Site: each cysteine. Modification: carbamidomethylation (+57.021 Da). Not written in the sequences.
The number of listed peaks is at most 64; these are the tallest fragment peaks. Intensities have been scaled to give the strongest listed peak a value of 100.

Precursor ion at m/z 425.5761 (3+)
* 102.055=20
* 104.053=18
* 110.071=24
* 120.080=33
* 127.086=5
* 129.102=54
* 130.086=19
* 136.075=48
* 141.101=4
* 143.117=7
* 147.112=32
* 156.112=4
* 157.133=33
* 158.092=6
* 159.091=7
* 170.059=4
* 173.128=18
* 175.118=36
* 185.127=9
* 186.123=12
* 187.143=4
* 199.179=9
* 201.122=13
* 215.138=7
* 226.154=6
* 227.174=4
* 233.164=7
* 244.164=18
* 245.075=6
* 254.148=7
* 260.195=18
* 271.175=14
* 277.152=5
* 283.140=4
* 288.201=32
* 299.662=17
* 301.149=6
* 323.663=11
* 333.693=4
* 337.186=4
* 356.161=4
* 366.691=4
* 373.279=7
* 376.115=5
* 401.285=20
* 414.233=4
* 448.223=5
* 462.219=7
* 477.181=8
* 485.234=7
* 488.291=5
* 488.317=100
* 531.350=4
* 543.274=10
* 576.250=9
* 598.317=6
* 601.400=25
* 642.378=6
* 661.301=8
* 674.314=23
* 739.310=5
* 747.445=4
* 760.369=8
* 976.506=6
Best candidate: LGKDEMLSIIR
Assignment confidence: 99%
Molecular formula: C55H99N15O17S
Calculated mass: 1273.7064 Da
Bonds covered: 8 of 10
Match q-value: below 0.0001
Protein match: SNF2 related chromatin remodeling ATPase 5 (SMARCA1, A0A671UXN3)
Protein positions: 627-637
Observed mass: 1273.706 Da
Ions assigned: y1 175.118, y2 288.201, y3 401.285, y4 488.317, y5 601.400, y8 976.506, b4 414.233, b5 543.274, b6 674.314, y1-NH3 158.092, y2-NH3 271.175, b3-H2O²⁺ 141.101, a2 143.117, internal GKD 301.149, internal DEM 376.115, immonium E 102.055, immonium M 104.053

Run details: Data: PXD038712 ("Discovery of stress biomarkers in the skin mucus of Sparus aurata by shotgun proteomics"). This one is from Sparus aurata. Protease: trypsin. Measured on Q Exactive.